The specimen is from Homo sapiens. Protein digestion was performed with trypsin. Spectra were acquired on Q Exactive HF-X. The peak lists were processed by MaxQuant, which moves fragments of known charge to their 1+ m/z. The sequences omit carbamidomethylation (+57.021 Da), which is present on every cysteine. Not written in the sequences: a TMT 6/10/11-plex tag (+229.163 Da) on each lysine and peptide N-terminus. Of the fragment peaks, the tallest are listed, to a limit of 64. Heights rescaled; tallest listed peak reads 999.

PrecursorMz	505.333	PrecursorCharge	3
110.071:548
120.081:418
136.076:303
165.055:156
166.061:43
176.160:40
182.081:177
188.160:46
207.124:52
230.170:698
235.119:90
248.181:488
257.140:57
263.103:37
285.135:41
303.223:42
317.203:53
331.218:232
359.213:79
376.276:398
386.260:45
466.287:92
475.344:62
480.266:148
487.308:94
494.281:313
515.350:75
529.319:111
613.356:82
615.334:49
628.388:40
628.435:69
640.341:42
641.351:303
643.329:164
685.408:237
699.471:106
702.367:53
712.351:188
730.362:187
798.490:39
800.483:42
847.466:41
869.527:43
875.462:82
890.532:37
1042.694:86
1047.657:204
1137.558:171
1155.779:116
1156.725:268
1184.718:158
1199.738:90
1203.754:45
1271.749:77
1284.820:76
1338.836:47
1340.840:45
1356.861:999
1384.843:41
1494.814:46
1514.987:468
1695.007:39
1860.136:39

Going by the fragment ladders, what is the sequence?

The neutral mass of the precursor (m/z 505.333, 3+) is 1512.977 Da.

y series, C-terminal residue first, counted from water plus a proton (19.018):
y1 376.276: +357.258 = K(+229.16)
y? 1042.694: +666.418 = a gap of unknown composition
y? 1155.779: +113.085 = L/I
Between the last y ion and the whole peptide (MH+): 358.21 = E with the terminal +229.16

With a proton (1.007) as the starting point, the b ladder from the N-terminus reads:
b1 359.213: +358.206 = E with the terminal +229.16
b3 529.319: +170.106 = a gap consistent with A + V, or G + L/I
b4 628.388: +99.069 = V
b5 685.408: +57.020 = G
b6 798.490: +113.082 = L/I
b7 869.527: +71.037 = A
The whole peptide (MH+ - H2O) lies 626.45 above the last b ion, matching a gap of unknown composition

From b 529.319, y 1042.694 and the neutral mass: 57.02 = G
From b 869.527, y 376.276 and the neutral mass: 269.19 = a gap consistent with L/I + R

These steps get as far as ELGVGLA(269.19 Da)K, leaving the gaps open. Mass does not tell L from I, so L stands for either.

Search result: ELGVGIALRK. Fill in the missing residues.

- LR: calculated 269.185, observed 269.19
Total: 1512.976 Da calculated, 1512.977 Da from the precursor.

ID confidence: 0.99
Annotated peaks:
| m/z | ion |
|---|---|
| 230.17 | whole tag |
| 376.28 | y1 |
| 685.41 | b5 |
| 331.22 | a1 |
| 1155.78 | y9 |
| 529.32 | b3 |
| 699.47 | y4-NH3 |
| 1042.69 | y8 |
| 359.21 | b1 |
| 515.35 | y2-NH3 |
| 628.44 | y3-NH3 |
| 869.53 | b7 |
| 628.39 | b4 |
| 798.49 | b6 |